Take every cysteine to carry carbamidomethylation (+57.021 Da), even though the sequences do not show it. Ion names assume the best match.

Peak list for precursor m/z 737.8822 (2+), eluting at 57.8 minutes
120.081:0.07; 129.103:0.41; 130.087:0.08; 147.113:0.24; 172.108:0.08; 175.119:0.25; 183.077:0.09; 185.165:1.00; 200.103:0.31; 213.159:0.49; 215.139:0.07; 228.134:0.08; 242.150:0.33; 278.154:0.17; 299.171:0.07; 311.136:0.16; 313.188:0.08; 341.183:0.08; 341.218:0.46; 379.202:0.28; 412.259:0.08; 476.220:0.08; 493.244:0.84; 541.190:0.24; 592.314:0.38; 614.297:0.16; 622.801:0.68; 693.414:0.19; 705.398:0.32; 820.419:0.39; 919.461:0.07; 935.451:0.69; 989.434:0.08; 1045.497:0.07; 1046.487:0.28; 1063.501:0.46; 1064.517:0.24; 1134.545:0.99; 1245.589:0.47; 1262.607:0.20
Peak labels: 147.11 is y1, 278.15 is y2, 379.20 is y3, 493.24 is y4, 592.31 is y5, 705.40 is y6, 820.42 is y7, 935.45 is y8, 1063.50 is y9, 1134.55 is y10, 1262.61 is y11, 213.16 is b2, 341.22 is b3, 412.26 is b4, 129.10 is y1-H2O, 130.09 is y1-NH3, 476.22 is y4-NH3, 1045.50 is y9-H2O, 1046.49 is y9-NH3, 1245.59 is y11-NH3, 622.80 is y11-H2O^2, 185.17 is a2, 172.11 is int(QA-CO), 200.10 is int(QA), 242.15 is int(LQ), 313.19 is int(LQA)
First choice: VLQAQDDLVNTMK
Estimated confidence: near certain, 99%
Alternatives: none in contention
Elemental formula: C62H107N17O22S
Mass error: +0.1 ppm
Share of listed intensity explained: 84%
Bond coverage: 11 of 12
Residues whose order the peaks leave open: V1-L2

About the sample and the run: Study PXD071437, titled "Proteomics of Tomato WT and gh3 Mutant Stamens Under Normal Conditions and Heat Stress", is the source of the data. The sample originates from Solanum lycopersicum. Sample details: strain: Micro-Tom; material: stamens from 10 mm floral buds. The digesting enzyme was trypsin. Source instrument: Q Exactive.